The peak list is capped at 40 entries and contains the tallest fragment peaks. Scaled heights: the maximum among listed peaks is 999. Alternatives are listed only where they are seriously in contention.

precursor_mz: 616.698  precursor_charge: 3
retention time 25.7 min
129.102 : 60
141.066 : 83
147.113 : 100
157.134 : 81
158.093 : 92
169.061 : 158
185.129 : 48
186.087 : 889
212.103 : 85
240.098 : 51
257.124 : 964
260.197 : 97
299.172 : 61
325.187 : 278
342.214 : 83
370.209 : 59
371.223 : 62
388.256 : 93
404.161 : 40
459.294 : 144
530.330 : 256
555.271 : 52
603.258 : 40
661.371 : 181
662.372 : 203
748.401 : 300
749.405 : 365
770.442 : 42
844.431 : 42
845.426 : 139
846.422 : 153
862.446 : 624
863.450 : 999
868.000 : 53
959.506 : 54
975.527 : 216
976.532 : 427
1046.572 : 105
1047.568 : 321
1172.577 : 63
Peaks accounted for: 147.113 y1, 260.197 y2, 770.442 y8, 868.000 y17++, 129.102 y1-H2O, 325.187 b6-NH3++
Potential peptides: {"IPADRIGELIGPGGKNIK": "60%", "another sequence or form": "40%"}
Measured neutral mass: 1847.072 Da
Further peaks fit a co-eluting peptide: ANALNSMAAQIK [z=2] - 186.087 b2, 257.124 b3, 370.209 b4, 388.256 y3, 459.294 y4, 530.330 y5, 661.371 y6, 748.401 y7, 862.446 y8, 975.527 y9, 1046.572 y10

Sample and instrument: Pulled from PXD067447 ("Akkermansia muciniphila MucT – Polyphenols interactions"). Sample organism: Akkermansia muciniphila ATCC BAA-835. Sample details: strain: MucT (ATCC BAA-835); material: cells; medium: basal medium; treatment: vehicle control; time: 21 h. The digesting enzyme was trypsin. Data were collected with HCD fragmentation on Orbitrap Exploris 480.